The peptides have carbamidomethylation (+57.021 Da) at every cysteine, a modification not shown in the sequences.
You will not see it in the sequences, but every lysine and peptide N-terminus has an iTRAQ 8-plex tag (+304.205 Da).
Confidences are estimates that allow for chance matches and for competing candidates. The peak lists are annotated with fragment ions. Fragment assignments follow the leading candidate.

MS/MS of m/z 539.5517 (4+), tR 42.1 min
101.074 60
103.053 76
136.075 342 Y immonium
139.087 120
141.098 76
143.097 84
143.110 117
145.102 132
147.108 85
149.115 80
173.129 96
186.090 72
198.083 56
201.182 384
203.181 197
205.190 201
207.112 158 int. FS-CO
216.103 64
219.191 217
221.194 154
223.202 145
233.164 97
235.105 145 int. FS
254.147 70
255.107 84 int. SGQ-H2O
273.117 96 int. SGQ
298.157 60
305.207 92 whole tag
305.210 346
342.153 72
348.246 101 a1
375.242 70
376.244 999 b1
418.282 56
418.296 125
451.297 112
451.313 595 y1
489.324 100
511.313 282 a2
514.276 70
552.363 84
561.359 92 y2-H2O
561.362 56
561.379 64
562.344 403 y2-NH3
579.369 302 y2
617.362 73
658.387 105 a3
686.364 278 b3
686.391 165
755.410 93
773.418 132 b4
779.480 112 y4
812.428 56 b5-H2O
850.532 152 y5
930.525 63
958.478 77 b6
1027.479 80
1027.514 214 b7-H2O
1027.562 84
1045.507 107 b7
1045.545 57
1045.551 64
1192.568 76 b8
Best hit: AYFSGQSFIASIQK
How sure: 0.99
Next best: n/a
Modifications: only the fixed ones
Elemental formula: C86[13C]14H155N23[15N]2O27
Calculated monoisotopic mass: 2154.1935 Da
Mass error: -7.3 ppm
Intensity explained: 53%
Protein match: Laminin subunit alpha 4 (LAMA4, A0ABI7VX17)
Taxon: Felis catus
Observed mass: 2154.178 Da

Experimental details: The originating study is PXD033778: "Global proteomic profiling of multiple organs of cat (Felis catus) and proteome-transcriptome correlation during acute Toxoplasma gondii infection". Sample: Felis catus. Sample conditions: time: 7 days post-infection. For digestion, trypsin was used. Instrument: TripleTOF 5600.